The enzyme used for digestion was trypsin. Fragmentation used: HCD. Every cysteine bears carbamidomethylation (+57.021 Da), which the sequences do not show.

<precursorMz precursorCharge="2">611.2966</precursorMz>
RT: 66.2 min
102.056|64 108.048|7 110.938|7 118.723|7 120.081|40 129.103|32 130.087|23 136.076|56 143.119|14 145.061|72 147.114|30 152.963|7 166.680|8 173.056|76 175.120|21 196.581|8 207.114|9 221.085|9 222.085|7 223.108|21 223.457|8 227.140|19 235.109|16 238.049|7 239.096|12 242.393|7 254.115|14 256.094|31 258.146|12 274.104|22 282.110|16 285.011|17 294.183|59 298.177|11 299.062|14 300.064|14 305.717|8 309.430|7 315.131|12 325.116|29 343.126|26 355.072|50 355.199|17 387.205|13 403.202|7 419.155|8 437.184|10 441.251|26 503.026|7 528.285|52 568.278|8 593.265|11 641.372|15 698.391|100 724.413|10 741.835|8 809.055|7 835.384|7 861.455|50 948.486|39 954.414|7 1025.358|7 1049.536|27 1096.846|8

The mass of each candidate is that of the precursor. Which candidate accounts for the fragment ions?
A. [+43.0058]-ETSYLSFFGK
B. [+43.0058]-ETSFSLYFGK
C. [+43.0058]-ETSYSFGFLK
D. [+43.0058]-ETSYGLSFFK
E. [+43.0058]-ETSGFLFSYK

Choice D, [+43.0058]-ETSYGLSFFK. The b and y ion matches total 7 for A, 6 for B, 7 for C, 11 for D and 6 for E.

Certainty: 0.99
Annotated peaks:
102.056: immonium E
120.081: immonium F
129.103: y1-H2O
130.087: y1-NH3
136.076: immonium Y
145.061: a1
147.114: y1
173.056: b1
207.114: internal SF-CO
235.109: internal SF
256.094: b2-H2O
258.146: internal GLS
274.104: b2
294.183: y2
343.126: b3-H2O
441.251: y3
528.285: y4
641.372: y5
698.391: y6
861.455: y7
948.486: y8
1049.536: y9